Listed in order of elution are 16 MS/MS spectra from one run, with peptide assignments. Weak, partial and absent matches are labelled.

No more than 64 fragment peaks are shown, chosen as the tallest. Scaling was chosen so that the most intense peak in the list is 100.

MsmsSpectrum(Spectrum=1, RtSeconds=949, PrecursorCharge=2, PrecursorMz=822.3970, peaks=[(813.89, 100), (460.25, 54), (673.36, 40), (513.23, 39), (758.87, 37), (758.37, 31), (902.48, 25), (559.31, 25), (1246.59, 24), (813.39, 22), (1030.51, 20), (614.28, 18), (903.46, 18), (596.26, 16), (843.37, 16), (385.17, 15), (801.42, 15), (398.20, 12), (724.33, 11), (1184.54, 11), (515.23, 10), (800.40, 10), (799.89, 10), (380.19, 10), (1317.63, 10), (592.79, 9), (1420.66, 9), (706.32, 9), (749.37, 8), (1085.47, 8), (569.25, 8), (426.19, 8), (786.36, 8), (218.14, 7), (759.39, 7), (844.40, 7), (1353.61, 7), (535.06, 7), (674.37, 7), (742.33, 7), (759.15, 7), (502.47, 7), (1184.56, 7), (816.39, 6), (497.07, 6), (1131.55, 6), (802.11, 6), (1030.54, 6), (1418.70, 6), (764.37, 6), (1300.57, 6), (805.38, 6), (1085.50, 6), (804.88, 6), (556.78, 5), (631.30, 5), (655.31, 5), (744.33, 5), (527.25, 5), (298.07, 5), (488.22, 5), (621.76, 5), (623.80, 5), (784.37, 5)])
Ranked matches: {"[Carbamidomethyl]-APTADTQTQNVNQAK": "strong"}
Modified residues: carbamidomethylation on the N-terminus; Molecular formula: C66H110N22O27; Calculated monoisotopic mass: 1642.7911 Da; From protein: Melanoma-associated antigen D1 (MAGED1, Q9Y5V3); Observed mass: 1642.779 Da
Matched peaks:
| m/z | ion |
|---|---|
| 460.25 | y4+ |
| 559.31 | y5+ |
| 673.36 | y6+ |
| 801.42 | y7+ |
| 902.48 | y8+ |
| 1030.54 | y9+ |
| 1246.59 | y11+ |
| 623.80 | y11++ |
| 1317.63 | y12+ |
| 1418.70 | y13+ |
| 758.37 | y14++ |
| 398.20 | b4+ |
| 513.23 | b5+ |
| 614.28 | b6+ |
| 742.33 | b7+ |
| 843.37 | b8+ |
| 1085.47 | b10+ |
| 1184.56 | b11+ |
| 749.37 | y14-H2O++ |
| 380.19 | b4-H2O+ |
| 596.26 | b6-H2O+ |
| 724.33 | b7-H2O+ |
| 813.39 | parent-H2O++ |
| 813.89 | parent-NH3++ |
| 385.17 | int PTAD |
| 758.87 | y14++ 13C |

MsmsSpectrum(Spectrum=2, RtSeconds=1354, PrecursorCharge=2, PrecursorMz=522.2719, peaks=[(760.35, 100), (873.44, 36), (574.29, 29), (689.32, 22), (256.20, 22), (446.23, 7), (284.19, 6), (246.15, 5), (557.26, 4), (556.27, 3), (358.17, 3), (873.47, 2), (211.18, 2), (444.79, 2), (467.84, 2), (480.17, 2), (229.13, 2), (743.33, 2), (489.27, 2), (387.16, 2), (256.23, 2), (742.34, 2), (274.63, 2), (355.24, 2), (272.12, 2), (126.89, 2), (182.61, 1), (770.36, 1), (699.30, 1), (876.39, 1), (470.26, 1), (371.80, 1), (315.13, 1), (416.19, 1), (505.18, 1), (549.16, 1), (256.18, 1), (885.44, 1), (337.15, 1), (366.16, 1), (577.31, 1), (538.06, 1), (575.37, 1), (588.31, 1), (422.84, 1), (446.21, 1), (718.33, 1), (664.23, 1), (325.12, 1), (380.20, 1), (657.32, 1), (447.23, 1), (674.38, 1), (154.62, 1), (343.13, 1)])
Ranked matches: {"[Carbamidomethyl]-LLADQAEAR": "strong"}
Modified residues: carbamidomethylation on the N-terminus; Molecular formula: C43H74N14O16; Calculated monoisotopic mass: 1042.5407 Da; From protein: Large ribosomal subunit protein eL19 (RPL19, P84098); Observed mass: 1042.529 Da
Matched peaks:
| m/z | ion |
|---|---|
| 246.15 | y2+ |
| 446.23 | y4+ |
| 574.29 | y5+ |
| 689.32 | y6+ |
| 760.35 | y7+ |
| 873.44 | y8+ |
| 284.19 | b2+ |
| 355.24 | b3+ |
| 470.26 | b4+ |
| 229.13 | y2-NH3+ |
| 358.17 | y3-NH3+ |
| 556.27 | y5-H2O+ |
| 557.26 | y5-NH3+ |
| 742.34 | y7-H2O+ |
| 743.33 | y7-NH3+ |
| 256.20 | a2+ |
| 315.13 | int ADQ |

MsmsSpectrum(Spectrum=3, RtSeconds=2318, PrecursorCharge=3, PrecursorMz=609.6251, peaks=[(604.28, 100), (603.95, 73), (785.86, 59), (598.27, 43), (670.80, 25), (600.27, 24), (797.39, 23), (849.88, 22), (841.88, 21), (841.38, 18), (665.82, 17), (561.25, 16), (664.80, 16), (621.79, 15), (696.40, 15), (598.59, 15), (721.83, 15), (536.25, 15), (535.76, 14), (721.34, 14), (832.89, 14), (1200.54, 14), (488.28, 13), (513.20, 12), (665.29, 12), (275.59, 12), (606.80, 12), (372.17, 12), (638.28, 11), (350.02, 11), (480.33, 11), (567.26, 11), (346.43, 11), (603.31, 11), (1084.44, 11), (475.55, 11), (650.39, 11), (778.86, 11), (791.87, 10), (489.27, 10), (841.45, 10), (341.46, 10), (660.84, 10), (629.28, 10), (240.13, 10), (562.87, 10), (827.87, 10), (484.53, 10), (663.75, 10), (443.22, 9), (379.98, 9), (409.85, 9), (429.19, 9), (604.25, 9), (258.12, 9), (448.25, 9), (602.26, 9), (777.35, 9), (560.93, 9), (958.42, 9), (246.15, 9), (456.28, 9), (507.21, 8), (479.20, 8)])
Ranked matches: {"KQELEEIC[Carbamidomethyl]H[Carbamidomethyl]DLEAR": "moderate"}
Observed mass: 1825.853 Da
Matched peaks:
| m/z | ion |
|---|---|
| 488.28 | y4+ |
| 603.31 | y5+ |
| 797.39 | y6+ |
| 535.76 | y8++ |
| 600.27 | y9++ |
| 664.80 | y10++ |
| 721.34 | y11++ |
| 785.86 | y12++ |
| 849.88 | y13++ |
| 777.35 | y12-NH3++ |
| 841.38 | y13-NH3++ |
| 240.13 | b2-NH3+ |
| 604.28 | b9-NH3++ |
| 603.95 | parent-NH3+++ |
| 372.17 | int ELE |
| 429.19 | int DLEA |
| 536.25 | y8++ 13C |
| 721.83 | y11++ 13C |
| 841.88 | y13-NH3++ 13C |

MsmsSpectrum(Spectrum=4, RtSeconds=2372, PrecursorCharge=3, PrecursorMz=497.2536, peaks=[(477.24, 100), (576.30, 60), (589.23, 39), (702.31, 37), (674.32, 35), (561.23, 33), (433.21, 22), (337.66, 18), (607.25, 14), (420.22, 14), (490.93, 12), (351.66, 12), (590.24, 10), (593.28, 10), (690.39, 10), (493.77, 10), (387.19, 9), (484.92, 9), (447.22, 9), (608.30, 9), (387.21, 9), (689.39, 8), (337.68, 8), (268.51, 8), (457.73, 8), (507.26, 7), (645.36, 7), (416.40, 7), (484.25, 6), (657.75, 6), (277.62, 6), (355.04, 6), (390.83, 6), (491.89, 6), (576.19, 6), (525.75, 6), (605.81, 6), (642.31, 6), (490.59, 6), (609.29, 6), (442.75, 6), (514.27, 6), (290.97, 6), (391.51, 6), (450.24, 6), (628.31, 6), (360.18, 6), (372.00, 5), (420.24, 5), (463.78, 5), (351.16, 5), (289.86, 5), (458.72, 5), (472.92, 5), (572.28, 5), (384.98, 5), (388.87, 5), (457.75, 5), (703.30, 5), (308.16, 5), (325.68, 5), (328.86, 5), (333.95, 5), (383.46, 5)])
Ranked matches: {"AQIHDVVLVGGSTR + a potassium ion in place of a proton (+37.956 Da) (site open)": "very weak"}
Observed mass: 1488.739 Da
Matched peaks:
| m/z | ion |
|---|---|
| 420.22 | y4+ |
| 477.24 | y5+ |
| 576.30 | y6+ |
| 689.39 | y7+ |
| 450.24 | b4+ |
| 702.31 | b6+ |
| 351.66 | b6++ |
| 457.73 | b8++ |
| 507.26 | b9++ |

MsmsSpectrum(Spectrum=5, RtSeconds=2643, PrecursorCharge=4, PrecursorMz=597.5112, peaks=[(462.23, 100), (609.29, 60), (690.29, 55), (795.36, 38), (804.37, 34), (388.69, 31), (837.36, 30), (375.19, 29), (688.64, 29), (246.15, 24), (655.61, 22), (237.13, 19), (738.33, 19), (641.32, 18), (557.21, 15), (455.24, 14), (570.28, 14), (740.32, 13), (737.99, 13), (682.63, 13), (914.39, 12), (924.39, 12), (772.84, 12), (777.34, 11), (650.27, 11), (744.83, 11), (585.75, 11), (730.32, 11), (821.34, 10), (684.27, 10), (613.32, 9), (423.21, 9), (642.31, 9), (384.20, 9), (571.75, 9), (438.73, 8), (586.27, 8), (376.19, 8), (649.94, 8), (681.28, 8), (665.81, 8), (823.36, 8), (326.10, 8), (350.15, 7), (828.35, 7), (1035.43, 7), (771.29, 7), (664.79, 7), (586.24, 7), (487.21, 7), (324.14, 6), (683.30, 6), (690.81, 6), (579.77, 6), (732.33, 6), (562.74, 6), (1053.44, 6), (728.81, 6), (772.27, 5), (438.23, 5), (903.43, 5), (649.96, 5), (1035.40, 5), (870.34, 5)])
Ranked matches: {"AFVHWYVGE[Carbamidomethyl]GMEEGEFSEAR": "very weak", "AFVHWYVGEGM[Carbamidomethyl]EEGEFSEAR": "very weak", "AFVHWYVGEGME[Carbamidomethyl]EGEFSEAR": "very weak"}
Localization is not certain.
Observed mass: 2386.016 Da
Matched peaks under the best match:
| m/z | ion |
|---|---|
| 246.15 | y2+ |
| 375.19 | y3+ |
| 462.23 | y4+ |
| 609.29 | y5+ |
| 738.33 | y6+ |
| 795.36 | y7+ |
| 924.39 | y8+ |
| 1053.44 | y9+ |
| 1035.43 | y17++ |
| 455.24 | b4+ |
| 641.32 | b5+ |
| 804.37 | b6+ |
| 903.43 | b7+ |
| 777.34 | y7-H2O+ |
| 613.32 | a5+ |
| 384.20 | int FVH |
| 487.21 | int HWY |
| 570.28 | int FVHW |
| 586.27 | int VHWY |

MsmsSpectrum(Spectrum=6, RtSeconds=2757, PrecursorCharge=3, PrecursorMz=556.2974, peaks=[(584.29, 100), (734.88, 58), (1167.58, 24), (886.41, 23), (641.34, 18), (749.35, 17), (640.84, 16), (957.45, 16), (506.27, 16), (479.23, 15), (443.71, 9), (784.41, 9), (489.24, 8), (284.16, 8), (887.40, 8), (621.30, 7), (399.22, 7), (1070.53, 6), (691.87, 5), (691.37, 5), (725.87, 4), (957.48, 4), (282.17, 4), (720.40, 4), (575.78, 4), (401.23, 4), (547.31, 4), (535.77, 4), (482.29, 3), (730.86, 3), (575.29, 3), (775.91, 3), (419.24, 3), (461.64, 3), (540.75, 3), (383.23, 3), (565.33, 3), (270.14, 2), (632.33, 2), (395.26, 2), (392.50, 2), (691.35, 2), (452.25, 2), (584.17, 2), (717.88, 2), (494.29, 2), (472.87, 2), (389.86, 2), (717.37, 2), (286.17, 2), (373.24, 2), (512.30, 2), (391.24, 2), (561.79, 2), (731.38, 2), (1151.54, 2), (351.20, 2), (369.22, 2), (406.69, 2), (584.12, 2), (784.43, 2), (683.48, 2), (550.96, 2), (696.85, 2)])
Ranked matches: unassigned
Observed mass: 1665.870 Da

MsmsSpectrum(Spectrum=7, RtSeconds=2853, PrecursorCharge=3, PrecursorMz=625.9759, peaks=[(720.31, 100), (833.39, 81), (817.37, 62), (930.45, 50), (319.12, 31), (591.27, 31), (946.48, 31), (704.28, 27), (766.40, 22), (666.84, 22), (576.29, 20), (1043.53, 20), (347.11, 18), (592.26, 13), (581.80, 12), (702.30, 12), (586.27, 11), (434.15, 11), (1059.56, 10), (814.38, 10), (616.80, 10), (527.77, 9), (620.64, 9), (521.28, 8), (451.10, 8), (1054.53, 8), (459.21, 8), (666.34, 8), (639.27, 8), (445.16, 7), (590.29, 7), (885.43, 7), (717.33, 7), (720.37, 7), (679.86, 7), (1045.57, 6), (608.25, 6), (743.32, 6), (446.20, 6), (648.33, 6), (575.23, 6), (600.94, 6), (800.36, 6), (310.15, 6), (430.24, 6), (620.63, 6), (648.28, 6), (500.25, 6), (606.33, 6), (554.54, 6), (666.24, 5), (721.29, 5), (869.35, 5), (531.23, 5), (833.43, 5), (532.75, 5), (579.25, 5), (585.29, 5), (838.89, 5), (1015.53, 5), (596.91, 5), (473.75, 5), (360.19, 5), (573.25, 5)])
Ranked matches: {"[Carbamidomethyl]-KMEEEILLLEDQNSK": "very weak", "KM[Carbamidomethyl]EEEILLLEDQNSK": "very weak", "KME[Carbamidomethyl]EEILLLEDQNSK": "very weak", "K[Carbamidomethyl]MEEEILLLEDQNSK": "very weak"}
Localization is not certain.
Observed mass: 1874.906 Da
Matched peaks under the best match:
| m/z | ion |
|---|---|
| 591.27 | y5+ |
| 720.31 | y6+ |
| 833.39 | y7+ |
| 946.48 | y8+ |
| 473.75 | y8++ |
| 1059.56 | y9+ |
| 446.20 | b3+ |
| 704.28 | b5+ |
| 817.37 | b6+ |
| 930.45 | b7+ |
| 1043.53 | b8+ |
| 459.21 | y4-NH3+ |
| 573.25 | y5-H2O+ |
| 702.30 | y6-H2O+ |
| 521.28 | y9-H2O++ |

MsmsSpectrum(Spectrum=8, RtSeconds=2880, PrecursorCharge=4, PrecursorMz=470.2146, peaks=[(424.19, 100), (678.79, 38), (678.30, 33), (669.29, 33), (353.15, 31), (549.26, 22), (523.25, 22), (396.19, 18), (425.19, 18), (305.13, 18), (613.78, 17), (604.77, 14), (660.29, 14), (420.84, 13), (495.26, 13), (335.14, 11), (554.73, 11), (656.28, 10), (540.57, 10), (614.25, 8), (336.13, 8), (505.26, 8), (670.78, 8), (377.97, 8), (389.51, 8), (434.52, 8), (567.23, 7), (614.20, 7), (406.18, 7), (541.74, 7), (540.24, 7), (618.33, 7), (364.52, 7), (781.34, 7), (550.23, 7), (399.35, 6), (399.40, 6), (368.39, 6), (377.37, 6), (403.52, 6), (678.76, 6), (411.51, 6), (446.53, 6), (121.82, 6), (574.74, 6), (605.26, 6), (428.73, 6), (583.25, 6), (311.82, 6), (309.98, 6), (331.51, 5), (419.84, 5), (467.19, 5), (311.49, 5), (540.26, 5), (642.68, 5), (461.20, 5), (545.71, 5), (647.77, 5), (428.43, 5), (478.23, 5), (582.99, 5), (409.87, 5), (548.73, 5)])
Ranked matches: {"HSQAVEELAEQLEQTK plus a calcium ion in place of two protons (+37.947 Da), site not determined": "weak"}
Observed mass: 1876.829 Da
Matched peaks:
| m/z | ion |
|---|---|
| 656.28 | y5+ |
| 549.26 | y9++ |
| 613.78 | y10++ |
| 678.30 | y11++ |
| 353.15 | b3+ |
| 424.19 | b4+ |
| 523.25 | b5+ |
| 781.34 | b7+ |
| 540.26 | y9-H2O++ |
| 604.77 | y10-H2O++ |
| 605.26 | y10-NH3++ |
| 669.29 | y11-H2O++ |
| 335.14 | b3-H2O+ |
| 336.13 | b3-NH3+ |
| 406.18 | b4-H2O+ |
| 505.26 | b5-H2O+ |
| 396.19 | a4+ |
| 678.79 | y11++ 13C |

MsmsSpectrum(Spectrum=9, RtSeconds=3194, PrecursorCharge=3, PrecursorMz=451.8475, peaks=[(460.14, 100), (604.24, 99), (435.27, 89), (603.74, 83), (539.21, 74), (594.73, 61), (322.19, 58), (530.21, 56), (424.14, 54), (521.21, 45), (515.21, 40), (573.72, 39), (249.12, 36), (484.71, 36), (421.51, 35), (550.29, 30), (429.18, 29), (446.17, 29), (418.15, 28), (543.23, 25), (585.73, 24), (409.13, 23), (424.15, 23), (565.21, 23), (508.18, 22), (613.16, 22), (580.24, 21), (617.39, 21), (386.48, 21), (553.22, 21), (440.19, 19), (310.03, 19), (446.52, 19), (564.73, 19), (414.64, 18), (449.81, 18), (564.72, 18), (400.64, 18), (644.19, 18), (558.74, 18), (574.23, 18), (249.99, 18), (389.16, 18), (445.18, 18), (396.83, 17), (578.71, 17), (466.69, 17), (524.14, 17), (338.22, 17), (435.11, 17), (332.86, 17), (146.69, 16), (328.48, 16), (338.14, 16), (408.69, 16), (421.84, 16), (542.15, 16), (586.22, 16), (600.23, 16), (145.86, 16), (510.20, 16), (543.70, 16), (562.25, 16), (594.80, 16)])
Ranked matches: {"FEELC[Carbamidomethyl]SDLFR and a calcium ion in place of two protons (+37.947 Da), position not fixed by the fragments": "strong"}
Observed mass: 1352.521 Da
Matched peaks:
| m/z | ion |
|---|---|
| 322.19 | y2+ |
| 435.27 | y3+ |
| 338.14 | y5++ |
| 418.15 | y6++ |
| 539.21 | y8++ |
| 603.74 | y9++ |
| 530.21 | y8-H2O++ |
| 594.73 | y9-H2O++ |
| 249.12 | a2+ |
| 446.17 | parent-NH3+++ |
| 604.24 | y9++ 13C |

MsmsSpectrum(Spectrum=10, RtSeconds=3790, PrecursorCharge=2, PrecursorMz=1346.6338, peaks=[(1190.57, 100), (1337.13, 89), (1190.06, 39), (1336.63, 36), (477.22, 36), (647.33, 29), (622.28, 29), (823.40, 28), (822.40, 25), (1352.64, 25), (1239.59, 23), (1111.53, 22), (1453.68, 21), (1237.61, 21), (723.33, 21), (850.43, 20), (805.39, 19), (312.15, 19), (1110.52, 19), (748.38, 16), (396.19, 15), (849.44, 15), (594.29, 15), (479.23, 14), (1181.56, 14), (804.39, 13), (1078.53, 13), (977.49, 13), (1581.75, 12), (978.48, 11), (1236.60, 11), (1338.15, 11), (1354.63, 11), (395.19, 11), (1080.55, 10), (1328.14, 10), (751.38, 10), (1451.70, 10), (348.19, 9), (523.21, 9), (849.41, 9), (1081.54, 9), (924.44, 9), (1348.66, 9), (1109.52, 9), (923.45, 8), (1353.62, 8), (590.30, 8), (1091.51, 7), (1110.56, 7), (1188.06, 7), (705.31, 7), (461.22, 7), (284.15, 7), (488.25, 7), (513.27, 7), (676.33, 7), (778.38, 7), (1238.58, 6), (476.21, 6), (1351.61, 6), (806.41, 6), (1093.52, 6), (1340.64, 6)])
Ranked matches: {"IAC[Carbamidomethyl]QNPGKQNQTTSAVSTPASSETSK": "weak"}
Observed mass: 2691.253 Da
Matched peaks:
| m/z | ion |
|---|---|
| 806.41 | y8+ |
| 1093.52 | y11+ |
| 1352.64 | y14+ |
| 1453.68 | y15+ |
| 1581.75 | y16+ |
| 1110.56 | y22++ |
| 1111.53 | b10+ |
| 1239.59 | b11+ |
| 1340.64 | b12+ |
| 723.33 | b7-H2O+ |
| 1338.15 | parent-NH3++ |

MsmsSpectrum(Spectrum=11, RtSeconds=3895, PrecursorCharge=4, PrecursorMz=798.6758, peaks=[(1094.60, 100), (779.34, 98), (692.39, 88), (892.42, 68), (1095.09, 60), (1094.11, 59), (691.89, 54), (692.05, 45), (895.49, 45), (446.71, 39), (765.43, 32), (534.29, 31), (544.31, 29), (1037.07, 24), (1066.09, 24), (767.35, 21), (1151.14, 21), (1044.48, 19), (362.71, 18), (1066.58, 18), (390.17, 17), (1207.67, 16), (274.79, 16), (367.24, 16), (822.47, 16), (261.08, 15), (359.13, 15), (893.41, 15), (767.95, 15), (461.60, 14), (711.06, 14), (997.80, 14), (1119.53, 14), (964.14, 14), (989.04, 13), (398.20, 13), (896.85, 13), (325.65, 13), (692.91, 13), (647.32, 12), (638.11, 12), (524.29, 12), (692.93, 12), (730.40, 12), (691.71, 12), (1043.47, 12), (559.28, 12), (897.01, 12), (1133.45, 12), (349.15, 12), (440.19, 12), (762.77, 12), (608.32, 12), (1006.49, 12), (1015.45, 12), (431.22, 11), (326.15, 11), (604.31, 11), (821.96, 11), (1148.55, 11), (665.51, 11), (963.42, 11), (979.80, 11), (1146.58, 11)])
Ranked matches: {"PTC[Carbamidomethyl]PPPELLGGPSVFIFPPKPKDTLMISR": "strong"}
Modified residues: carbamidomethylation on C3; Molecular formula: C148H235N35O39S2; Calculated monoisotopic mass: 3190.6923 Da; Observed mass: 3190.674 Da
Matched peaks:
| m/z | ion |
|---|---|
| 691.89 | y12++ |
| 461.60 | y12+++ |
| 765.43 | y13++ |
| 821.96 | y14++ |
| 895.49 | y15++ |
| 1037.07 | y18++ |
| 691.71 | y18+++ |
| 1094.11 | y20++ |
| 359.13 | b3+ |
| 779.34 | b7+ |
| 892.42 | b8+ |
| 1119.53 | b11+ |
| 1066.58 | b20++ |
| 431.22 | int PSVF |
| 534.29 | int PPPEL |
| 544.31 | int PSVFI |
| 692.39 | y12++ 13C |
| 1094.60 | y20++ 13C |

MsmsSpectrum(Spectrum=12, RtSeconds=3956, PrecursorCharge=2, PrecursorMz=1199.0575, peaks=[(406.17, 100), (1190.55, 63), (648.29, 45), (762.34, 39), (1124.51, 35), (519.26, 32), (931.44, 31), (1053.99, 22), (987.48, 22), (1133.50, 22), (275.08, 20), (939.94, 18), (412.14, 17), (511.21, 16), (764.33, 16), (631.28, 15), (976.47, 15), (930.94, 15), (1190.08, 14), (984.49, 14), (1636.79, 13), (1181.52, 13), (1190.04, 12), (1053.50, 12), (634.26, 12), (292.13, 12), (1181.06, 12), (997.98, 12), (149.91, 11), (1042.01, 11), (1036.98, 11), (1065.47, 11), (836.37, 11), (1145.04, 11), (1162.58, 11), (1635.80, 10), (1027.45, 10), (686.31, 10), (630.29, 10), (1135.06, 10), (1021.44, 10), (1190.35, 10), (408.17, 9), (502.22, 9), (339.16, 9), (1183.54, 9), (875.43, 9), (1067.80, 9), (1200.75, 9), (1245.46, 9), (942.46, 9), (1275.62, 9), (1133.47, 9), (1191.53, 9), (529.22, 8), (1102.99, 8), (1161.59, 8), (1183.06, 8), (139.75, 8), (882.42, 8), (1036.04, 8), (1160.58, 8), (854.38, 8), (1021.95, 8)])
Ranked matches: not identified
Observed mass: 2396.100 Da

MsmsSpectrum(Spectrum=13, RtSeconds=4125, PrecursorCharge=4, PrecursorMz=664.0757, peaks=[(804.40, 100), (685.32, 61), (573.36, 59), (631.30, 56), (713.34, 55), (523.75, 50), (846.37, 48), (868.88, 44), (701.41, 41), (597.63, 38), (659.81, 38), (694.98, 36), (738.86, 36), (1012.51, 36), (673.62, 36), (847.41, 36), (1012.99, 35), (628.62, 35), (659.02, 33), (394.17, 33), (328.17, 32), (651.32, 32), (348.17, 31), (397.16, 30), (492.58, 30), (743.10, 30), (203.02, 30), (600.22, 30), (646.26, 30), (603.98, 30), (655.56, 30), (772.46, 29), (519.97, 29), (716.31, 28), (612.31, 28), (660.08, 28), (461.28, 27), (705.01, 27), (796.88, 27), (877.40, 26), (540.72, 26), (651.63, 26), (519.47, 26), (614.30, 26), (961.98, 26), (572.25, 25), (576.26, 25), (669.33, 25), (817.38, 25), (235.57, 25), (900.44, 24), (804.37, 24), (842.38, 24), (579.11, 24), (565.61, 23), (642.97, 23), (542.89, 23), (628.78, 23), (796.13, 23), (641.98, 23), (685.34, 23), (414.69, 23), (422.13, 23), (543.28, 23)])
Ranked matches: {"KLEGDSTDLSDQIAELQAQIAELK plus a potassium ion in place of a proton (+37.956 Da), site not determined": "weak"}
Observed mass: 2652.274 Da
Matched peaks:
| m/z | ion |
|---|---|
| 573.36 | y5+ |
| 701.41 | y6+ |
| 772.46 | y7+ |
| 804.40 | y14++ |
| 961.98 | y17++ |
| 1012.51 | y18++ |
| 543.28 | b5+ |
| 846.37 | b8+ |
| 523.75 | b10++ |
| 877.40 | b16++ |
| 713.34 | b7-H2O+ |
| 414.69 | b8-H2O++ |
| 868.88 | b16-NH3++ |
| 659.81 | parent-NH3++++ |

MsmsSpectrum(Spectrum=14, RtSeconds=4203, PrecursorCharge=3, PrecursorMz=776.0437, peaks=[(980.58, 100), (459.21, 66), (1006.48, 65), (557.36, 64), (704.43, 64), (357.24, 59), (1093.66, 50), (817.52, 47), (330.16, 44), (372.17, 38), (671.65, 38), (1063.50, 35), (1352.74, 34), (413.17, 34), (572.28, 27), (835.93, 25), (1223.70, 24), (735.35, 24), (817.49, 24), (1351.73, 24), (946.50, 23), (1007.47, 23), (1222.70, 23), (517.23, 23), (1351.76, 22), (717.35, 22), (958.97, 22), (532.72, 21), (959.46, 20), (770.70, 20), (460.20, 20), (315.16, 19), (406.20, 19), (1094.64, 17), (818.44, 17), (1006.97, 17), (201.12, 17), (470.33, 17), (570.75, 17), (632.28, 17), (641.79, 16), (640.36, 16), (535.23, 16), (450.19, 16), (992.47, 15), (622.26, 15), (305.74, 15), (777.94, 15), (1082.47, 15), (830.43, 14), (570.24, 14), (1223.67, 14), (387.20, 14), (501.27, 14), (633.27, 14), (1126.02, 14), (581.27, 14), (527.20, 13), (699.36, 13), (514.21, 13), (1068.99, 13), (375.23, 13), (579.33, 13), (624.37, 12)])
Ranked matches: no confident match
Observed mass: 2325.109 Da

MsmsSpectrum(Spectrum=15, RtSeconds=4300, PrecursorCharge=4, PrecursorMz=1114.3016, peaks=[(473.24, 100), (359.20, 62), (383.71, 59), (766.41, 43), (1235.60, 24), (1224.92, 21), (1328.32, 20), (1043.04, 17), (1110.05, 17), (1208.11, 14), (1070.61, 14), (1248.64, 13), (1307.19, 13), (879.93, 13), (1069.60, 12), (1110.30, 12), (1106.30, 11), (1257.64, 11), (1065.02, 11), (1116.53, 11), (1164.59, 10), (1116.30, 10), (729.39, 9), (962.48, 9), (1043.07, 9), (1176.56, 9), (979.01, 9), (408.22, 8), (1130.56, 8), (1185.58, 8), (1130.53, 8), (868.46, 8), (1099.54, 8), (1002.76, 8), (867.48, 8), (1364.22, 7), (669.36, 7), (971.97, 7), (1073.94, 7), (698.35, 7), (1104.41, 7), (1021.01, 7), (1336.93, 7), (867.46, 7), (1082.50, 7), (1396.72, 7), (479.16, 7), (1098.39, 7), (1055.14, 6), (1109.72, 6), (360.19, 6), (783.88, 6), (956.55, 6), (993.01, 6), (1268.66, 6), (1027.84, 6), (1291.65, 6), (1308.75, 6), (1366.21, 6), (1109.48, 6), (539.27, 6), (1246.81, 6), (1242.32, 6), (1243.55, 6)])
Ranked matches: {"THLYTLILNPDN[Deamidated]SFEILVDQSVVNSGNLLNDM[Oxidation]TPPVNPSR": "very weak", "THLYTLILNPDNSFEILVDQ[Deamidated]SVVNSGNLLNDM[Oxidation]TPPVNPSR": "very weak"}
Localization is not certain.
Observed mass: 4453.177 Da
Matched peaks under the best match:
| m/z | ion |
|---|---|
| 359.20 | y3+ |
| 473.24 | y4+ |
| 669.36 | y6+ |
| 766.41 | y7+ |
| 383.71 | y7++ |
| 867.46 | y8+ |
| 1243.55 | y11+ |
| 1185.58 | y22++ |
| 1291.65 | y24++ |
| 729.39 | b6+ |
| 1069.60 | b9+ |
| 1396.72 | b12+ |
| 1043.04 | b18++ |
| 1164.59 | b20++ |
| 1208.11 | b21++ |
| 1257.64 | b22++ |
| 1307.19 | b23++ |
| 1364.22 | b24++ |
| 783.88 | y14-NH3++ |
| 962.48 | y18-NH3++ |
| 1176.56 | y22-H2O++ |
| 1248.64 | b22-H2O++ |
| 1110.05 | parent-NH3++++ |
| 1070.61 | b9+ 13C |
| 1110.30 | parent-NH3++++ 13C |

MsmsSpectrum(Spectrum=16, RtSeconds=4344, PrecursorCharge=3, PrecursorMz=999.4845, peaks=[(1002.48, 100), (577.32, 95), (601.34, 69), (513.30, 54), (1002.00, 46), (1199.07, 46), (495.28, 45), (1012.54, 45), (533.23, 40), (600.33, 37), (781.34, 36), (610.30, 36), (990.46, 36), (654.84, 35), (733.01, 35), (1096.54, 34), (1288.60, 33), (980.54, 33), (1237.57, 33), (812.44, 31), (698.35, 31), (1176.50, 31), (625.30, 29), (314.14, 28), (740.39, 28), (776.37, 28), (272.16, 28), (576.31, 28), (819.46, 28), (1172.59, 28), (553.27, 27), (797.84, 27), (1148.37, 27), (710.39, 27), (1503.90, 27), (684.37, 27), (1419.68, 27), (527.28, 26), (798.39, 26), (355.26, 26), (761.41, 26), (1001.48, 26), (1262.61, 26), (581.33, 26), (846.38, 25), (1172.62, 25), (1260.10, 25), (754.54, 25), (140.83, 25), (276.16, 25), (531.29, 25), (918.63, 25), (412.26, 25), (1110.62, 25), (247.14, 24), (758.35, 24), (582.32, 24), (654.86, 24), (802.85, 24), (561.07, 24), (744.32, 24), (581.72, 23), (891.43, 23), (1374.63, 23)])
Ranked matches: {"EFIYASLKFSESLHRSSTEIDDMLR plus a sodium ion in place of a proton (+21.982 Da), site not determined": "weak", "PSSGNIPSSPTASGGGSPTSPRASLGTGTASPR": "very weak"}
Another sequence also explains some of the peaks.
Observed mass: 2995.432 Da
Matched peaks under the best match:
| m/z | ion |
|---|---|
| 891.43 | y7+ |
| 846.38 | b7+ |

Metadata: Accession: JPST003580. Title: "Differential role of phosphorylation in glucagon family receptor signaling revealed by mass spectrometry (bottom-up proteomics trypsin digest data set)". The origin of the sample is Homo sapiens. Sample details: strain: FreeStyle 293-F; material: cells; treatment: vehicle (DMSO); time: 10 min. Proteolysis: trypsin.